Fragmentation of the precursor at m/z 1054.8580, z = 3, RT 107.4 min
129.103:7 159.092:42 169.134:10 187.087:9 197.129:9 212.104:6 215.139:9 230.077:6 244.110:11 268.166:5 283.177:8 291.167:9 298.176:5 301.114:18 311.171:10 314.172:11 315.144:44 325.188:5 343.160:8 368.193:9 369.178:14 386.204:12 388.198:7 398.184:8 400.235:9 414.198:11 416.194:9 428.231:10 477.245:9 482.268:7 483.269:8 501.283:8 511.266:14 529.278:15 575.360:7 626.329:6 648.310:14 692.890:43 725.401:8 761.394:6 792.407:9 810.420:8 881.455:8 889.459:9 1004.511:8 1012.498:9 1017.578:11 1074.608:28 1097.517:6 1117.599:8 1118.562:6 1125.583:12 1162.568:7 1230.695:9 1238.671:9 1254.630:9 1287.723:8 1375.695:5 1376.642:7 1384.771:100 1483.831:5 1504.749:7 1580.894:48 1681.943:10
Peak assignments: 291.167 (y3), 477.245 (y4), 648.310 (y6), 761.394 (y7), 889.459 (y9), 1118.562 (y11), 1376.642 (y13), 1504.749 (y14), 301.114 (b4), 414.198 (b5), 129.103 (y1-H2O), 386.204 (a5), 159.092 (imm W)
Peptide candidates: {"AGGDLLEALIQYEEGVKEETQGALGNWGSK": "90%"}
Modified residues: none; Molecular formula: C138H216N36O49; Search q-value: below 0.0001; Taxon: Moorella thermoacetica; Order not fixed by the main ion series: A1-D4, L6-V16, T20-Q21, G22-A23, G25-N26, G28-K30
Probably co-isolated: AGWITPVPGGVGPMTIAMLLK, 2+, precursor 1055.09. Ions: 315.144 (b3), 428.231 (b4), 529.278 (b5), 575.360 (y5), 626.329 (b6), 725.401 (b7), 1017.578 (y9), 1074.608 (y10), 1230.695 (y12), 1287.723 (y13), 1384.771 (y14), 1483.831 (y15), 1580.894 (y16), 1681.943 (y17)

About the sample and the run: Organism: Moorella thermoacetica ATCC 39073. Conditions of this sample: strain: ATCC 39073. Digestion: trypsin. Fragmentation was carried out by HCD, with Orbitrap Fusion Lumos as the instrument.